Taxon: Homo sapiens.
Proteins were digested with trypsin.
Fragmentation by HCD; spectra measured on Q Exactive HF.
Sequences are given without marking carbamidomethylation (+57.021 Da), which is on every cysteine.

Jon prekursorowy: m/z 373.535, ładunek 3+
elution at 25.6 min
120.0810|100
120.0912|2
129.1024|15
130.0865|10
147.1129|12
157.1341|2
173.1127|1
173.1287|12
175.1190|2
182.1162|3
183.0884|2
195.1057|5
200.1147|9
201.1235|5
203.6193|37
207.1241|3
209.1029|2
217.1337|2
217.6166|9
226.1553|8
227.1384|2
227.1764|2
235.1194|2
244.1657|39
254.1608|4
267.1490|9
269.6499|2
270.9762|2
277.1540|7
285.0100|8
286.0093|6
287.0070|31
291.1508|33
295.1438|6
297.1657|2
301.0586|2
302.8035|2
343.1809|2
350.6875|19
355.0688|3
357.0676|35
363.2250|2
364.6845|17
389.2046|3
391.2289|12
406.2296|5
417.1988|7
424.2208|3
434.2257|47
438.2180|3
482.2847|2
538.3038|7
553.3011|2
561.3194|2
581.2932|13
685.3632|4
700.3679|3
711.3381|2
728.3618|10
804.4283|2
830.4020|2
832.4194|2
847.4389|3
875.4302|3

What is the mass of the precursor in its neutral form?
In daltons, 1117.583, from (m/z − 1.00728) × 3.

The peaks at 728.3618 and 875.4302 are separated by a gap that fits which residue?
It works out to 147.0684, which fits phenylalanine (F) (residue mass 147.0684).

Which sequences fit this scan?
(carb)-RPHFFFPK [strong]

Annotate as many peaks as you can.
120.0810 = immonium F, 129.1024 = y_1-H2O, 130.0865 = y_1-NH3, 147.1129 = y_1, 200.1147 = b_1, 207.1241 = int. PH-CO, 209.1029 = b_3-NH3²⁺, 217.6166 = b_3²⁺, 226.1553 = y_2-H2O, 227.1384 = y_2-NH3, 235.1194 = int. PH, 244.1657 = y_2, 267.1490 = int. FF-CO, 291.1508 = b_4²⁺, 295.1438 = int. FF, 297.1657 = b_2, 364.6845 = b_5²⁺, 391.2289 = y_3, 406.2296 = a_3, 417.1988 = b_3-NH3, 434.2257 = b_3, 438.2180 = b_6²⁺, 538.3038 = y_4, 553.3011 = a_4, 581.2932 = b_4, 685.3632 = y_5, 700.3679 = a_5, 711.3381 = b_5-NH3, 728.3618 = b_5, 847.4389 = a_6, 875.4302 = b_6

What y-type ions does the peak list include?
y1, y2, y3, y4 and y5.